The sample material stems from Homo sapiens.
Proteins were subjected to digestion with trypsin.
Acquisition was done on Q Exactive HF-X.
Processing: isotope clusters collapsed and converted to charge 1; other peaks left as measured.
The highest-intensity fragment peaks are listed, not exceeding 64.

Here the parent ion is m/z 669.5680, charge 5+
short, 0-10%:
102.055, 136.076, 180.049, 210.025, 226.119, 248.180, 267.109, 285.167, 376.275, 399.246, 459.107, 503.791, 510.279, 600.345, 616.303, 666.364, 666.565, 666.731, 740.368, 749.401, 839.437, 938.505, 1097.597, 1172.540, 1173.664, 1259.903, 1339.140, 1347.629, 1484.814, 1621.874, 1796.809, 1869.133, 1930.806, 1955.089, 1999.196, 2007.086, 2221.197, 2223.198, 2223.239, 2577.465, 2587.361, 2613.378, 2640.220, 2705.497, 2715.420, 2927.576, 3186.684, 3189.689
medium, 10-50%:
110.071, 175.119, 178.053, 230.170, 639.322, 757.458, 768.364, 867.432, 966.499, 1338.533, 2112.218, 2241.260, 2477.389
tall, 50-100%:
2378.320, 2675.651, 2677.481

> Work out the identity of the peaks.
imm(E) (102.055), imm(H) (110.071), y1 (175.119), internal QP (226.119), cleaved tag (230.170), internal HE (267.109), b2 (285.167), b4 (510.279), b5 (639.322), a6 (740.368), y6 (757.458), b6 (768.364), a7 (839.437), b7 (867.432), a8 (938.505), b8 (966.499), y9 (1097.597), b11 (1347.629), y12 (1869.133), y14 (2112.218), y15-H2O (2223.239), y15 (2241.260), y16 (2378.320), y17 (2477.389), b18 (2587.361), y19 (2705.497), b19 (2715.420), b21 (2927.576)

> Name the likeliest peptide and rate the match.
RQPQEEVVHEDQGK[TMT6plex]K[TMT6plex]PQDQLVIER [confident, 99%]